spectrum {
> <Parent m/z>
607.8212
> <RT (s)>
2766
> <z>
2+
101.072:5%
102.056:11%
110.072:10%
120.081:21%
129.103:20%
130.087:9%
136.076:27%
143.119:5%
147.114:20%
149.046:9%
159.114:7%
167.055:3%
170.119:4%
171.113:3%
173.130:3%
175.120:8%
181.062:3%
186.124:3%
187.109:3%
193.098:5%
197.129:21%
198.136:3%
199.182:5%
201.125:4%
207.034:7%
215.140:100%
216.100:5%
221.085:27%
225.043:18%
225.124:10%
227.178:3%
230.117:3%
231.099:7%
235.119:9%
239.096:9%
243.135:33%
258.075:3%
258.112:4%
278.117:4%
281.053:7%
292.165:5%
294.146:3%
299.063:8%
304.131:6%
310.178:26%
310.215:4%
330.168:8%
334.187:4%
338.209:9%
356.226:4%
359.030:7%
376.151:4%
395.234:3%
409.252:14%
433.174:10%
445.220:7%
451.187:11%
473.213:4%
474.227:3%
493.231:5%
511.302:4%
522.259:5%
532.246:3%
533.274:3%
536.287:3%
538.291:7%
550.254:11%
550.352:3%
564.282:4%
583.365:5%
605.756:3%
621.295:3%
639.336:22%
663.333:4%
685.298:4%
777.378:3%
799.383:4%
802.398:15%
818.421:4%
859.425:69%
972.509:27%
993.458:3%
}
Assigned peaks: 147.114 = y1 +K, 310.178 = y2 +Y, 409.252 = y3 +V, 538.291 = y4 +E, 639.336 = y5 +T, 802.398 = y6 +Y, 859.425 = y7 +G, 972.509 = y8 +L, 243.135 = b2 +EL, 356.226 = b3 +L, 129.103 = y1-H2O, 130.087 = y1-NH3, 292.165 = y2-H2O, 225.124 = b2-H2O, 338.209 = b3-H2O, 395.234 = b4-H2O, 102.056 = a1, 215.140 = a2, 143.119 = internal LG-CO, 171.113 = internal LG, 199.182 = internal LL-CO, 227.178 = internal LL, 231.099 = internal TE, 330.168 = internal TEV, 451.187 = internal GYTE, 493.231 = internal YTEV, 136.076 = immonium Y
Possible sequences:
* ELLGYTEVYK [almost certain, 99%]
Mods: none; Chemical formula: C57H87N11O18; Precursor mass error: +3.9 ppm; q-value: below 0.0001; Stretches of unproven order: E1-L2

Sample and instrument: Sample from Saccharomyces cerevisiae. Experimental condition: material: mitochondria; genotype: wild type; method: Orbitrap Exploris 480, DDA positive mode. Protease: trypsin. Peptide fragmentation: HCD.